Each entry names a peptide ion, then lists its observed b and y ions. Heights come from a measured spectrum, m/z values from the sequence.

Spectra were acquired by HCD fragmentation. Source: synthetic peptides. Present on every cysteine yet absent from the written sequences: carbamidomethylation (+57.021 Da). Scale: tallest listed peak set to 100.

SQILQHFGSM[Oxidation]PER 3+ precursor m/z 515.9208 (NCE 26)
175.12 [49] <y1>
216.10 [51] <b2>
329.18 [9] <b3>
401.21 [7] <y3>
420.19 [2] <y7^2+>
442.27 [1] <b4>
488.72 [22] <y8^2+>
552.75 [11] <y9^2+>
570.32 [8] <b5>
609.29 [42] <y10^2+>
635.28 [2] <y5>
665.83 [100] <y11^2+>
692.30 [11] <y6>
839.37 [6] <y7>
976.43 [5] <y8>
1104.49 [1] <y9>

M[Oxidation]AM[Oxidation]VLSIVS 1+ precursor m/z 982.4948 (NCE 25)
366.12 [26] <b3>
465.18 [73] <b4>
578.27 [100] <b5>
665.30 [37] <b6>
778.38 [47] <b7>
877.45 [61] <b8>

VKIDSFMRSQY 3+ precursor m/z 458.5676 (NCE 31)
104.05 [25] <imm(M)>
182.08 [100] <y1>
228.17 [37] <b2>
272.16 [4] <b5^2+>
310.14 [3] <y2>
341.25 [15] <b3>
456.28 [11] <b4>
489.27 [8] <b8^2+>
532.78 [13] <b9^2+>
543.31 [31] <b5>
553.27 [40] <y4>
596.81 [11] <b10^2+>
637.81 [6] <y10^2+>
684.31 [79] <y5>
690.38 [20] <b6>
831.38 [6] <y6>
918.41 [5] <y7>
1033.44 [4] <y8>

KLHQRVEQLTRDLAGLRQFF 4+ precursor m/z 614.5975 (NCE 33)
166.09 [74] <y1>
242.19 [18] <b2>
313.15 [14] <y2>
332.21 [5] <b5^2+>
379.25 [6] <b3>
502.28 [4] <b12^3+>
510.29 [5] <b8^2+>
597.31 [11] <y4>
617.36 [7] <b10^2+>
620.36 [5] <b16^3+>
650.36 [19] <y16^3+>
662.36 [7] <y11^2+>
693.05 [28] <y17^3+>
710.40 [10] <y5>
718.90 [10] <y12^2+>
738.73 [100] <y18^3+>
767.42 [30] <y6>
776.43 [69] <y19^3+>
782.93 [21] <y13^2+>
838.46 [24] <y7>
847.45 [8] <y14^2+>
896.99 [9] <y15^2+>
951.54 [19] <y8>
1066.57 [11] <y9>

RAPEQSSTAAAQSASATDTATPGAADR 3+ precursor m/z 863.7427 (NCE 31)
175.12 [23] <y1>
228.15 [5] <b2>
293.65 [9] <y6^2+>
361.18 [11] <y3>
454.24 [9] <b4>
464.73 [13] <b9^2+>
489.24 [6] <y5>
500.25 [43] <b10^2+>
535.76 [20] <b11^2+>
582.30 [10] <b5>
586.29 [100] <y6>
599.79 [13] <b12^2+>
643.31 [23] <b13^2+>
669.33 [15] <b6>
687.34 [54] <y7>
722.34 [13] <b15^2+>
758.38 [41] <y8>
808.39 [7] <b17^2+>
857.41 [22] <b8>
859.43 [43] <y9>
928.45 [31] <b9>
974.45 [41] <y10>
999.49 [38] <b10>
1070.52 [47] <b11>
1075.50 [60] <y11>
1146.54 [25] <y12>
1198.58 [22] <b12>
1233.57 [34] <y13>
1285.61 [9] <b13>
1304.61 [8] <y14>
1356.65 [15] <b14>
1391.64 [16] <y15>

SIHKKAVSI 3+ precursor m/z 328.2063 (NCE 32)
110.07 [100] <imm(H)>
132.10 [43] <y1>
201.12 [35] <b2>
219.13 [15] <y2>
297.69 [3] <b5^2+>
333.21 [7] <b6^2+>
338.18 [29] <b3>
382.74 [13] <b7^2+>
391.75 [6] <y7^2+>
426.26 [6] <b8^2+>
466.28 [9] <b4>
594.37 [4] <b5>
645.43 [2] <y6>
665.41 [8] <b6>

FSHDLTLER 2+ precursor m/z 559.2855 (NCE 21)
175.12 [3] <y1>
235.11 [5] <b2>
304.16 [1] <y2>
372.17 [9] <b3>
417.25 [3] <y3>
442.24 [100] <y7^2+>
485.75 [17] <y8^2+>
487.19 [5] <b4>
518.29 [7] <y4>
600.28 [6] <b5>
631.38 [7] <y5>
701.33 [1] <b6>
746.40 [18] <y6>
883.46 [7] <y7>
943.45 [4] <b8>

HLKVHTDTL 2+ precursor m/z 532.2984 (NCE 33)
233.15 [34] <y2>
251.15 [97] <b2>
308.19 [16] <b5^2+>
358.71 [19] <b6^2+>
407.23 [25] <y7^2+>
416.23 [100] <b7^2+>
466.75 [42] <b8^2+>
586.28 [23] <y5>
615.37 [15] <b5>
813.45 [55] <y7>
926.53 [41] <y8>

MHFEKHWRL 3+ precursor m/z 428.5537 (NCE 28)
132.10 [100] <y1>
269.11 [66] <b2>
306.17 [67] <y4^2+>
370.22 [19] <y5^2+>
416.18 [13] <b3>
474.28 [76] <y3>
508.28 [91] <y7^2+>
545.22 [8] <b4>
576.81 [92] <y8^2+>
611.34 [56] <y4>
739.44 [20] <y5>
868.48 [12] <y6>
1015.55 [11] <y7>

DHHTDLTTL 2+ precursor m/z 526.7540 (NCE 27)
132.10 [35] <y1>
233.15 [100] <y2>
253.09 [4] <b2>
303.62 [8] <b5^2+>
334.20 [7] <y3>
360.16 [16] <b6^2+>
390.15 [9] <b3>
410.68 [28] <b7^2+>
461.21 [15] <b8^2+>
606.23 [17] <b5>
719.31 [38] <b6>
820.36 [44] <b7>
921.41 [11] <b8>

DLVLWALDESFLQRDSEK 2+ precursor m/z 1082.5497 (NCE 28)
229.12 [45] <b2>
328.19 [100] <b3>
363.19 [11] <y3>
441.27 [32] <b4>
627.35 [26] <b5>
634.32 [16] <y5>
698.39 [29] <b6>
862.42 [35] <y14^2+>
918.96 [43] <y15^2+>
968.49 [19] <y16^2+>
1109.56 [17] <y9>
1238.60 [44] <y10>
1353.63 [39] <y11>
1466.71 [41] <y12>
1537.75 [63] <y13>
1723.83 [29] <y14>

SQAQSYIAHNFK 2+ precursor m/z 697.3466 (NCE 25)
147.11 [8] <y1>
216.10 [100] <b2>
287.14 [41] <b3>
294.18 [13] <y2>
408.22 [25] <y3>
415.19 [20] <b4>
490.25 [3] <y8^2+>
502.23 [11] <b5>
545.28 [37] <y4>
554.28 [15] <y9^2+>
589.80 [77] <y10^2+>
616.32 [54] <y5>
624.29 [4] <b11^2+>
653.83 [12] <y11^2+>
665.29 [7] <b6>
729.40 [42] <y6>
778.37 [9] <b7>
849.41 [6] <b8>
892.47 [44] <y7>
979.50 [83] <y8>
986.47 [14] <b9>
1100.51 [9] <b10>
1107.56 [50] <y9>
1178.60 [92] <y10>
1247.58 [11] <b11>

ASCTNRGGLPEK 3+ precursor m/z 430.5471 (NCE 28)
147.11 [18] <y1>
159.08 [19] <b2>
187.11 [2] <y3^2+>
276.16 [2] <y2>
373.21 [26] <y3>
435.74 [12] <y8^2+>
486.27 [48] <y9^2+>
566.28 [100] <y10^2+>
600.34 [5] <y6>
609.80 [76] <y11^2+>
917.43 [3] <b9>